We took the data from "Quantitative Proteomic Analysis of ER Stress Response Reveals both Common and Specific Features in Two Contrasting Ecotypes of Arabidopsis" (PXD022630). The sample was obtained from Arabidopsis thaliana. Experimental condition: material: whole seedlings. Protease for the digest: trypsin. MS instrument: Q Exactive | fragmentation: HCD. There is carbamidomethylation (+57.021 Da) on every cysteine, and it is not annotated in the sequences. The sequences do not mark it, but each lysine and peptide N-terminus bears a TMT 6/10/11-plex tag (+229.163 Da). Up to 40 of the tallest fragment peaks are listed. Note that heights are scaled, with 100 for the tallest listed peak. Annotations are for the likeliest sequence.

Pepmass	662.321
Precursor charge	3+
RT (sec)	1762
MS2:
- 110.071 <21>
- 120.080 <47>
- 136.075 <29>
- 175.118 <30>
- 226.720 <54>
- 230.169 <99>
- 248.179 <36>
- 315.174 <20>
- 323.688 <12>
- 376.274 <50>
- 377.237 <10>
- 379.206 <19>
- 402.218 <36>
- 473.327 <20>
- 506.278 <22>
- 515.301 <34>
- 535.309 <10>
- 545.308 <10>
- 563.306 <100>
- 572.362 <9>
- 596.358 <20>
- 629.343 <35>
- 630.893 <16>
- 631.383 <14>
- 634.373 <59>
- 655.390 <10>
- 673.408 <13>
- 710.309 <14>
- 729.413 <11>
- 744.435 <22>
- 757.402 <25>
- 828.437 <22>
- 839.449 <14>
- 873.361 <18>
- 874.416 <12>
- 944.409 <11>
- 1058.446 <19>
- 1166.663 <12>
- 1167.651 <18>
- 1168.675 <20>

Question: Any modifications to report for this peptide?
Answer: The answer is no.

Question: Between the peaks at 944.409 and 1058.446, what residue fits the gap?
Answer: The two peaks differ by 114.037; this matches asparagine (N), residue mass 114.043.

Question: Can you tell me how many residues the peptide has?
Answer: 16 residues long.

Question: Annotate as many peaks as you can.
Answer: {"120.080": "imm(F)", "136.075": "imm(Y)", "175.118": "y1+", "230.169": "intact tag", "402.218": "b2+", "515.301": "b3+", "629.343": "b4+", "710.309": "y6+", "729.413": "a5+", "757.402": "b5+", "828.437": "b6+", "944.409": "y8+", "1058.446": "y9+"}

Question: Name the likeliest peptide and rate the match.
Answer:
* GDLNQAVNAYFSEGDR: 99%

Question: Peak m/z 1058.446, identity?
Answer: m/z 1058.446, ion y9+, the last 9 residues (NAYFSEGDR), charge 1+.